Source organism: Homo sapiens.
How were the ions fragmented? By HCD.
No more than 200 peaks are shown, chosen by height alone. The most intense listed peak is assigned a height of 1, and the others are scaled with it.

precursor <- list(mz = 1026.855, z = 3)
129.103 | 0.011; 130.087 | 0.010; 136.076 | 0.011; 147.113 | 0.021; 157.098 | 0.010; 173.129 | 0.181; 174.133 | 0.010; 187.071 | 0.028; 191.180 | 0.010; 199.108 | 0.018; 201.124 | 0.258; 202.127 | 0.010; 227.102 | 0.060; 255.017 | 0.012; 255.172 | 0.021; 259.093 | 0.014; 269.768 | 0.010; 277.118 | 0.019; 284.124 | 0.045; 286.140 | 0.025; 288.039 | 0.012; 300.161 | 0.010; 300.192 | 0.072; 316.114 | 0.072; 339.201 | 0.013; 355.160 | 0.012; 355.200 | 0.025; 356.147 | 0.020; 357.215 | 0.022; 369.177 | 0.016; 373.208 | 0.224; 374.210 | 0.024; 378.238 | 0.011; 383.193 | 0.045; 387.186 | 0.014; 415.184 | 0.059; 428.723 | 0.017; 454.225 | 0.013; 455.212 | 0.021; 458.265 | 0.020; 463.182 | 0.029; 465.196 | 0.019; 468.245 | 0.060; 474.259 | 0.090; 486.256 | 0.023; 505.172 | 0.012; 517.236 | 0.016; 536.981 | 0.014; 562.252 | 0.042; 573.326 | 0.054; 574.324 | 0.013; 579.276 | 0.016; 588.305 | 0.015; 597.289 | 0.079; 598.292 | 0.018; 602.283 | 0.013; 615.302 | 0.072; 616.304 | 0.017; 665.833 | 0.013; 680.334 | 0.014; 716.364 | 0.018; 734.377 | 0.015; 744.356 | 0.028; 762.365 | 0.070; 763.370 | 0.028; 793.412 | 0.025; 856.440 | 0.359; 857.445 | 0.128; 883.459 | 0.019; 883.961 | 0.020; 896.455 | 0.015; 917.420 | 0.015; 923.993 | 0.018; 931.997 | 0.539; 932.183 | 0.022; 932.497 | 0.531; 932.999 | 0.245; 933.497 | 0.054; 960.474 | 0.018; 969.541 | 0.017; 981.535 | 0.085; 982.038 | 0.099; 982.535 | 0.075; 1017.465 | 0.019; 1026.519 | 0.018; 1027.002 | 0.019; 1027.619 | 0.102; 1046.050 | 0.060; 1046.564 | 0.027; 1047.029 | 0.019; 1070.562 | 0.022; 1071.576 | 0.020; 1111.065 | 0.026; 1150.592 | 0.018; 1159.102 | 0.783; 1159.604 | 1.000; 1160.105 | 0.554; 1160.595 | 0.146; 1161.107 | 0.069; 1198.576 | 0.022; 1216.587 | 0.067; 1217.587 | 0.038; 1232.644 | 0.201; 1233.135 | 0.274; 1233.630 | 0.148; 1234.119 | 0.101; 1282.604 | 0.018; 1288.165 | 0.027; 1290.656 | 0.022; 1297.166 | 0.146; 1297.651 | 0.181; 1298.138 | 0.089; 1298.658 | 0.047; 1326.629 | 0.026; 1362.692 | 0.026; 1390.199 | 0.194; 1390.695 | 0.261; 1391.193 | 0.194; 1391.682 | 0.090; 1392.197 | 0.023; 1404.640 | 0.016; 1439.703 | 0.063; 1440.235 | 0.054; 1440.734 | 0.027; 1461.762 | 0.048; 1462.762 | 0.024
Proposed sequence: SLVGEEFPEEVPPRAEEITIPADVTPEK 99%
Modifications: none
Chemical formula: C137H216N32O48
Intensity explained: 83%
Bond coverage: 17 of 27
Source protein: Mitochondrial Rho GTPase 2 (RHOT2, Q8IXI1)
Position in protein: 23-50
Neutral mass: 3077.543 Da
Order not fixed by the main ion series: S1-L2, P8-E9, P13-I18, P21-D23, P26-E27
What each peak is:
129.10	y1-H2O
130.09	y1-NH3
147.11	y1
157.10	internal VG
173.13	a2
174.13	a2 isotope
187.07	internal GE
199.11	internal TP
201.12	b2
202.13	b2 isotope
227.10	internal PE
259.09	internal EE
277.12	internal EF
284.12	internal PAD
286.14	internal VGE
300.19	b3
316.11	internal GEE
339.20	b4-H2O
355.20	y3-H2O
356.15	internal PEE
357.22	b4
373.21	y3
374.21	y3 isotope
383.19	internal PADV
387.19	internal ADVT
415.18	internal VGEE
428.72	y8 2+
455.21	internal PEEV
458.27	a5
463.18	internal GEEF
468.25	b5-H2O
474.26	y4
486.26	b5
573.33	y5
597.29	b6-H2O
598.29	b6-H2O isotope
615.30	b6
616.30	b6 isotope
680.33	internal PPRAEE
734.38	a7
744.36	b7-H2O
762.37	b7
763.37	b7 isotope
856.44	y8
857.45	y8 isotope
883.46	y16 2+
883.96	y16 2+ isotope
932.00	y17 2+
932.50	y17 2+ isotope
933.00	y17 2+ 2nd isotope
933.50	y17 2+ 3rd isotope
969.54	y9
981.54	y18 2+
982.04	y18 2+ isotope
982.54	y18 2+ 2nd isotope
1046.05	y19 2+
1047.03	b19-NH3 2+
1070.56	y10
1150.59	y21-NH3 2+
1159.10	y21 2+
1159.60	y21 2+ isotope
1160.11	y21 2+ 2nd isotope
1198.58	b11-H2O
1216.59	b11
1217.59	b11 isotope
1232.64	y22 2+
1233.14	y22 2+ isotope
1233.63	y22 2+ 2nd isotope
1288.17	y23-H2O 2+
1297.17	y23 2+
1390.20	y25 2+
1390.70	y25 2+ isotope
1391.19	y25 2+ 2nd isotope
1439.70	y26 2+